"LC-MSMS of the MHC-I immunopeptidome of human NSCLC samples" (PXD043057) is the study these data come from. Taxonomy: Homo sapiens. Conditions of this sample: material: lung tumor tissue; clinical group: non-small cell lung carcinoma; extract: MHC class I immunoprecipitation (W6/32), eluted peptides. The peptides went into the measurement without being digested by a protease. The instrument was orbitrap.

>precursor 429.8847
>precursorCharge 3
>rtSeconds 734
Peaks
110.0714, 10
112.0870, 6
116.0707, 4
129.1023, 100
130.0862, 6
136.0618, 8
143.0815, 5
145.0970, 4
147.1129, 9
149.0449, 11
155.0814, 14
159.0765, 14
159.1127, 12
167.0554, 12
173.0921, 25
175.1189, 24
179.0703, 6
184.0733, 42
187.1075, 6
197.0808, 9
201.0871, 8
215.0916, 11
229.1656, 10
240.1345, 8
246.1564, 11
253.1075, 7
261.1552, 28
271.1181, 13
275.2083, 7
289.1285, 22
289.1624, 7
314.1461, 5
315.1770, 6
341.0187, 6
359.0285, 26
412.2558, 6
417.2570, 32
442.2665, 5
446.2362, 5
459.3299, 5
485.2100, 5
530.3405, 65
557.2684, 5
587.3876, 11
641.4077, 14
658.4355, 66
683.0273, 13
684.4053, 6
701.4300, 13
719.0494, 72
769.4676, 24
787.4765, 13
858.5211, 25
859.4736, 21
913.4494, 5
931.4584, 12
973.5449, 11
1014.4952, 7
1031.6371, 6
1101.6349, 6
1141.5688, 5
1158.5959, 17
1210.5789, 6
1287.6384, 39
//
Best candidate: EARAEREAEAR - 0.90
Chemical formula: C50H86N20O20
Calculated mass: 1286.6327 Da
Mass error: -0.4 ppm
Cleavages seen: 8 of 10
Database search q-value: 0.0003
Taxon: Homo sapiens
Precursor neutral mass: 1286.632 Da
Peak labels: 112.0870 -> R-17 immonium; 173.0921 -> a2; 175.1189 -> y1; 201.0871 -> b2; 246.1564 -> y2; 446.2362 -> y4; 557.2684 -> b5; 913.4494 -> b8; 931.4584 -> y8; 1141.5688 -> y10-17; 1158.5959 -> y10; 1287.6384 -> prec